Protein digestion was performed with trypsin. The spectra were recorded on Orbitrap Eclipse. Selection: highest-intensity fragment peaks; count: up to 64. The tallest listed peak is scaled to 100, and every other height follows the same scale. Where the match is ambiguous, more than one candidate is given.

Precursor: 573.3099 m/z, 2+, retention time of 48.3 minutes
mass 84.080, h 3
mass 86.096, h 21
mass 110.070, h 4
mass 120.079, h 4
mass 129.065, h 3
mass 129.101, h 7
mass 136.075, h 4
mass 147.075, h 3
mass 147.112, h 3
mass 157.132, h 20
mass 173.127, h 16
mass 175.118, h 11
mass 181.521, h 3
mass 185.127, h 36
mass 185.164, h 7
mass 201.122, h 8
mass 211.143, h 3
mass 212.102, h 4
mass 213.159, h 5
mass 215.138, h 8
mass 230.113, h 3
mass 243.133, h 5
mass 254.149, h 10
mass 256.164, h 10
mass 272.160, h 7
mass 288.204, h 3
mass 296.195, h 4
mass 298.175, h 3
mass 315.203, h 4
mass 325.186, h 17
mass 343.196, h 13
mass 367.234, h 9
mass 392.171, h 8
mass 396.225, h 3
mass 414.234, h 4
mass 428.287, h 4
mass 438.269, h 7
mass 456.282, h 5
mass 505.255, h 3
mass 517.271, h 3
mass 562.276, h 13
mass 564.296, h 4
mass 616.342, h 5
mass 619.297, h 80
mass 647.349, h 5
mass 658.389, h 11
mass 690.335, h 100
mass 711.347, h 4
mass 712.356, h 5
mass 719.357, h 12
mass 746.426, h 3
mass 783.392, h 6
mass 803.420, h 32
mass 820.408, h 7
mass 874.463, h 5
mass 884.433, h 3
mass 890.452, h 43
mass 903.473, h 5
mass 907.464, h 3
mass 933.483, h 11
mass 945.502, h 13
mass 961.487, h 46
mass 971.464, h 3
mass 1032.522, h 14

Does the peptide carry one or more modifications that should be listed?
Yes. Modification list: carbamidomethylation on C11.

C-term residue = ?
Arginine, i.e. R.

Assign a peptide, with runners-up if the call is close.
LAASLAGGLGC[Carbamidomethyl]R 99%

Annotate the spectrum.
y(1) +R (175.118), y(3) +GC[Carbamidomethyl] (392.171), y(4) +L (505.255), y(5) +G (562.276), y(6) +G (619.297), y(7) +A (690.335), y(8) +L (803.420), y(9) +S (890.452), y(10) +A (961.487), y(11) +A (1032.522), b(2) +LA (185.127), b(3) +A (256.164), b(4) +S (343.196), b(5) +L (456.282), b(4)-18 (325.186), b(5)-18 (438.269), a(2) (157.132), a(4) (315.203), a(5) (428.287), internal AG (129.065), internal SL-28 (173.127), internal SL (201.122), internal AAS-18 (212.102), internal AAS (230.113), internal ASL-18 (254.149), internal ASL (272.160), Imm-L/I (86.096)

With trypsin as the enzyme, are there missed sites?
Missed sites: 0.